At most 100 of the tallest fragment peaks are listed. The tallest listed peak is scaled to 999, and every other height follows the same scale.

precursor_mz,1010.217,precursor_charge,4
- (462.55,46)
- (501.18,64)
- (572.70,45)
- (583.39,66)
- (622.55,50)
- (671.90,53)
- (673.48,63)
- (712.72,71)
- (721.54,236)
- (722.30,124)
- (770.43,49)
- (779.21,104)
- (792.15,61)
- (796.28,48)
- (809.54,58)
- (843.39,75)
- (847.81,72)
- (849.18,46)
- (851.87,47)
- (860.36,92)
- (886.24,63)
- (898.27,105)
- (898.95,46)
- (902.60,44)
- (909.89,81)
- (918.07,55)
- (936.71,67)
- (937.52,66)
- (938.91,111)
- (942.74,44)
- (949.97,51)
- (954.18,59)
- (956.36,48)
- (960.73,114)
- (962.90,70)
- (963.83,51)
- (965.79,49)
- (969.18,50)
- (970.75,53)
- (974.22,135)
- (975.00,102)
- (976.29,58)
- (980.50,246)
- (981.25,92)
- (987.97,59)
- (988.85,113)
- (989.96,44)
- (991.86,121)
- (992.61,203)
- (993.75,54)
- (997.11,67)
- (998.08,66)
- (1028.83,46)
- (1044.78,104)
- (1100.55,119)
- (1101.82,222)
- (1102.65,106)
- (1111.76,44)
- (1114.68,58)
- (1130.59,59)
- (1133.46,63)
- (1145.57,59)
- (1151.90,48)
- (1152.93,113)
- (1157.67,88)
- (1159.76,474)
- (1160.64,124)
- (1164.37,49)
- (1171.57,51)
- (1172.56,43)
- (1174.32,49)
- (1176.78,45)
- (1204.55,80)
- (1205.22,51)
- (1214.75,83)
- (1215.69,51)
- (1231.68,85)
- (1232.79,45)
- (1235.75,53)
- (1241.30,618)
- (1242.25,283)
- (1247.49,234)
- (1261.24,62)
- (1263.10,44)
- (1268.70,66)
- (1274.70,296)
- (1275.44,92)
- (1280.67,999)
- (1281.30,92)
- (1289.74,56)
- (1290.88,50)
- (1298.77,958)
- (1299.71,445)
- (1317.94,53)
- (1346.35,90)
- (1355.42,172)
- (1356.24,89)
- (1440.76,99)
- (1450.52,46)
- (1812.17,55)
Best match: VVVERPEQYGGNLDYDDYETLEADLESGELHPADAK at M+1, 50%; VVVERPEQYGGN[Deamidated]LDYDDYETLEADLESGELHPADAK, 20%
Explained peaks for the first candidate: 501.18 -> y5 | 962.90 -> y18++ | 1044.78 -> y19++ | 1101.82 -> y20++ | 1159.76 -> y21++ | 1241.30 -> y22++ | 1298.77 -> y23++ | 1355.42 -> y24++ | 1440.76 -> y26++ | 1247.49 -> y33+++ | 1280.67 -> y34+++ | 583.39 -> b5 | 809.54 -> b7 | 1100.55 -> b9 | 1157.67 -> b10 | 1214.75 -> b11 | 721.54 -> b13++ | 779.21 -> b14++ | 1346.35 -> y24-H2O++ | 860.36 -> b15++ or y23-H2O+++ | 1215.69 -> b11 M+1

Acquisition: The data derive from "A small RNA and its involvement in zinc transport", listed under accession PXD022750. The biological source of the sample is Haloferax volcanii. Recorded for this sample: strain: H66; genotype: wild type; material: cells; extract: cytosolic fraction; medium: Hv-Ca medium with uracil; time: exponential phase (OD650 0.6-0.74). Proteins were proteolysed with trypsin. For these measurements the instrument was LTQ Orbitrap Velos and fragmentation was done by CID. The fragment scans are low resolution (about ±0.5 m/z).